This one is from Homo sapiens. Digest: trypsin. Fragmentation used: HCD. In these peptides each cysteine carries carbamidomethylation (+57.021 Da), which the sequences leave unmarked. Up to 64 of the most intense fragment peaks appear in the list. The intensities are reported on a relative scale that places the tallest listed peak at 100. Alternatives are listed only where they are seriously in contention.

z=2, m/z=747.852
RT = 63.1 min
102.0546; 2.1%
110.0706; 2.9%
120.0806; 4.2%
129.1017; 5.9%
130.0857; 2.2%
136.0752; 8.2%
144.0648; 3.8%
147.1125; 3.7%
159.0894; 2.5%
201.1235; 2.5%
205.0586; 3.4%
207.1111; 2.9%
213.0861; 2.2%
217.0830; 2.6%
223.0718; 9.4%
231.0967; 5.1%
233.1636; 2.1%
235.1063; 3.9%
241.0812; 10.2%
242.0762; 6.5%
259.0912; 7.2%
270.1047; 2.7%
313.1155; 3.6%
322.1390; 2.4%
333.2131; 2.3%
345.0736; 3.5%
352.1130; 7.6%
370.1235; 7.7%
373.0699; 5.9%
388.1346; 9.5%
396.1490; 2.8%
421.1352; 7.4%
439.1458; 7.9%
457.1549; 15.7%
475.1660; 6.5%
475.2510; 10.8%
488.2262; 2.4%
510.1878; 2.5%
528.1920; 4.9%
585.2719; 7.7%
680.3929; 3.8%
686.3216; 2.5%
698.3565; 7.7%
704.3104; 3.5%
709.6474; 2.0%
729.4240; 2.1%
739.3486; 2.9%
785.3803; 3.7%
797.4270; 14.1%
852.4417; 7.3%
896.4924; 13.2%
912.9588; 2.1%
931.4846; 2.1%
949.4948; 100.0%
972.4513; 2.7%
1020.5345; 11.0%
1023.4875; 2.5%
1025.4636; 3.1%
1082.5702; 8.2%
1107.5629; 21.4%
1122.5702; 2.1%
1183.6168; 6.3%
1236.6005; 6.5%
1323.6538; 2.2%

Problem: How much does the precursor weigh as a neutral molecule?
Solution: A neutral mass of 1493.689 Da follows from (m/z − 1.00728) × 2.

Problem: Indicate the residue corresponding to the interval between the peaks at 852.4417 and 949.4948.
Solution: Subtraction gives 97.0531, which matches the residue mass of proline (P) (97.0528).

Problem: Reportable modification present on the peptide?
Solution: Affirmative: acetylation on the N-terminus.

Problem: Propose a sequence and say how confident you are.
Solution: [Acetyl]-ESESAPGDFSLSVK
Conf.: 0.99

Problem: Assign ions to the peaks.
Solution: y1+ 147.1125; y3+ 333.2131; y6+ 680.3929; y8+ 852.4417; y9+ 949.4948; y9++ 475.2510; y10+ 1020.5345; y11+ 1107.5629; y12+ 1236.6005; y13+ 1323.6538; b2+ 259.0912; b3+ 388.1346; b4+ 475.1660; y1-H2O+ 129.1017; y1-NH3+ 130.0857; y9-H2O+ 931.4846; b2-H2O+ 241.0812; b3-H2O+ 370.1235; b4-H2O+ 457.1549; b5-H2O+ 528.1920; a1+ 144.0648; a2+ 231.0967; internal SL 201.1235; internal FS-CO 207.1111; internal SE 217.0830; internal FS 235.1063; internal PGD 270.1047; immonium E 102.0546; immonium F 120.0806